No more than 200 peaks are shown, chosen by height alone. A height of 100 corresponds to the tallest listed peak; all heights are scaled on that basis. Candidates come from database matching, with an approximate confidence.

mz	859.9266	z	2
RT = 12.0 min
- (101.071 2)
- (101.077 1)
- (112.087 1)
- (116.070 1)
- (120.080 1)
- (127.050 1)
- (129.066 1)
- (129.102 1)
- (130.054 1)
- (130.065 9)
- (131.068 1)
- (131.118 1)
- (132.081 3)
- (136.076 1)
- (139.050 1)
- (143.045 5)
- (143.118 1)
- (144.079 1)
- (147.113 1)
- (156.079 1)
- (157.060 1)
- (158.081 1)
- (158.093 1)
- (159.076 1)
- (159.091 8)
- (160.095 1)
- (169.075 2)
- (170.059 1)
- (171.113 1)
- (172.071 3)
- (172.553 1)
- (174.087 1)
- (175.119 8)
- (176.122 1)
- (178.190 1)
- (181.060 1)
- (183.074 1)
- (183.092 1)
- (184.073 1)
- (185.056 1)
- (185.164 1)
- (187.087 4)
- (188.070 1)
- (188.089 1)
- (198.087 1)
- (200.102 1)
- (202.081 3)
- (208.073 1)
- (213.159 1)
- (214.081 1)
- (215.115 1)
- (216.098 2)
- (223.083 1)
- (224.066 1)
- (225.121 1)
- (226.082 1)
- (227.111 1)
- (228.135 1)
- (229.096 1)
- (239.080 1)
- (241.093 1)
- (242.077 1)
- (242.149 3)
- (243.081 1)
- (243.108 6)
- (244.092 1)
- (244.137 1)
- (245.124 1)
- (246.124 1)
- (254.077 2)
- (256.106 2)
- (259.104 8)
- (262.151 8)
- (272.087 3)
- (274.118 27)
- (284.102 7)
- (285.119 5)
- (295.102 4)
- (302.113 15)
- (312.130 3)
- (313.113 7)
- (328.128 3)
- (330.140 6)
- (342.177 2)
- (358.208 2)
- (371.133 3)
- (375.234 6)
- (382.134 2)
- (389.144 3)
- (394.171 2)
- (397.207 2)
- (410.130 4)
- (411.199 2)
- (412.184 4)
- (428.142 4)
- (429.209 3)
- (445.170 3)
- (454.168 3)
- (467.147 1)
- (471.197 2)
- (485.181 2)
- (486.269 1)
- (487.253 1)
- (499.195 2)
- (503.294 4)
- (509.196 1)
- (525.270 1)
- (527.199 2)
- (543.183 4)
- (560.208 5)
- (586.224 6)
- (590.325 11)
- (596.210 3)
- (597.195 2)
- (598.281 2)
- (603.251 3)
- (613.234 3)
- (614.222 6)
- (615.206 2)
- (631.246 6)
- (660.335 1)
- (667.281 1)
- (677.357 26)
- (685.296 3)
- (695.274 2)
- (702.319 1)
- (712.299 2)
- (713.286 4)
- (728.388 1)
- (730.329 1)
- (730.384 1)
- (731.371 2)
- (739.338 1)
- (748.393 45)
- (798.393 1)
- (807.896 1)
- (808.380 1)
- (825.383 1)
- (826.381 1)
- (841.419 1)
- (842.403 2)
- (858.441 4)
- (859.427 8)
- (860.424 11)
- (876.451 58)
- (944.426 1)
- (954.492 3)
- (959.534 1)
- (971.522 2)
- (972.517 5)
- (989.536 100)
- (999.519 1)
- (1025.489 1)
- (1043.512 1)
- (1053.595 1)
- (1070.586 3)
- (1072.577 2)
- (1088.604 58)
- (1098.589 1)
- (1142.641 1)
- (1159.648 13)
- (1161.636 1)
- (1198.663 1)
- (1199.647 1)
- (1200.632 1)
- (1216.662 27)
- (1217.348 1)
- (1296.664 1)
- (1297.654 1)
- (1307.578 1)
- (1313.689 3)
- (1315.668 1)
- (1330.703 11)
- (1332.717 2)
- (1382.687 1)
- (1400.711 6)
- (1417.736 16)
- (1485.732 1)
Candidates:
1) DWSNGAVLQASSQLSR, 0.99
Modifications: none | Molecular formula: C72H115N23O26 | Backbone bonds with an ion: 14 of 15 | Order taken from the database: D1-W2
Peak annotations:
ion	m/z
y9+	989.536
y10+	1088.604
y8+	876.451
y7+	748.393
y12+	1216.662
a2+	274.118
y6+	677.357
y14+	1417.736
b2+	302.113
y11+	1159.648
y13+	1330.703
y5+	590.325
y2+	262.151
y1+	175.119
immonium W	159.091
SNG internal	259.104
b2-H2O+	284.102
SNGA internal	330.140
b6+	631.246
b6-NH3+	614.222
y14-NH3+	1400.711
NGA internal	243.108
y3+	375.234
y9-NH3+	972.517
b5+	560.208
b5-NH3+	543.183
y4+	503.294
b7-NH3+	713.286
LQ internal	242.149
b6-H2O+	613.234
y10-H2O+	1070.586
b3-H2O+	371.133
y13-NH3+	1313.689
b3+	389.144
a6+	603.251
NG internal	172.071
SN internal	202.081
y7-NH3+	731.371
NGAV internal	342.177
y9-H2O+	971.522
b4-H2O+	485.181
immonium Q	101.071
y3-NH3+	358.208
SQ internal	216.098
b7-H2O+	712.299
GAV internal	228.135
y2-NH3+	245.124
SNG-H2O internal	241.093
y7-H2O+	730.384
y4-NH3+	486.269
QA internal	200.102
y6-NH3+	660.335
y1-NH3+	158.093
VL-CO internal	185.164
VL internal	213.159
SQ-H2O internal	198.087
AV internal	171.113
immonium W 13C	160.095
immonium R-NH3	112.087
GA internal	129.066
AS internal	159.076
y1+ 13C	176.122
SN-H2O internal	184.073
AV-CO internal	143.118
b8-H2O+	825.383
y2-H2O+	244.137
SN-CO internal	174.087

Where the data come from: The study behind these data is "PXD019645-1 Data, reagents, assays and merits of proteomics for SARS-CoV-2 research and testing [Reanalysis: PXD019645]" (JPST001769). Protease used: trypsin. MS instrument: Orbitrap Fusion Lumos.